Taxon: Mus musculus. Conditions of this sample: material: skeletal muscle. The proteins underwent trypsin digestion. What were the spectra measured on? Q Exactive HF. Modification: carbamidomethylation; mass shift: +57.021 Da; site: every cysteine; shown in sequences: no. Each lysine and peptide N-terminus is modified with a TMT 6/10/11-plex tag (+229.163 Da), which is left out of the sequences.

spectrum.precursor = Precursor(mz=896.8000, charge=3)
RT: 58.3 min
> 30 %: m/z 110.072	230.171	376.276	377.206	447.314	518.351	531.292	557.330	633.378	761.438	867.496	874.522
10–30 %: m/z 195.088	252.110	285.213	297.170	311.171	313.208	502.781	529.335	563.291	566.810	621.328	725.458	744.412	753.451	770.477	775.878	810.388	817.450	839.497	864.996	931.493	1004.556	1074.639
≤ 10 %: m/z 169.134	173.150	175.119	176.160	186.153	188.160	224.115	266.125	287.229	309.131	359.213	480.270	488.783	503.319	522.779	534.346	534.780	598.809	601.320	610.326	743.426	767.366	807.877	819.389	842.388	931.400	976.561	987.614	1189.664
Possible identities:
* M(+15.99)PFPVNHGASSEDSLLQDAAK [confident]
PTMs: oxidation on M1; Theoretical neutral mass: 2687.3631 Da; Intensity explained: 73%; Backbone bonds with an ion: 16 of 20; Protein's organism: Mus musculus; Precursor neutral mass: 2687.378 Da; Residues the ladder does not order: P2-F3, P4-V5, S10-E12
Marked peaks: {"y1": 376.276, "y2": 447.314, "y3": 518.351, "y4": 633.378, "y5": 761.438, "y6": 874.522, "y7": 987.614, "y8": 1074.639, "y9": 1189.664, "b1": 377.206, "b3": 621.328, "b5": 817.450, "b6": 931.493, "b7^2": 534.780, "b8^2": 563.291, "b9^2": 598.809, "b13^2": 807.877, "y5-H2O": 743.426, "y5-NH3": 744.412, "b3-CH4SO": 557.330, "b5-CH4SO": 753.451, "b6-CH4SO": 867.496, "b7-CH4SO": 1004.556, "b14-H2O^2": 842.388, "int. HG": 195.088, "int. NH-CO": 224.115, "int. NH": 252.110, "int. HGA": 266.125, "int. NHG": 309.131, "int. PVN": 311.171, "imm H": 110.072, "cleaved tag": 230.171}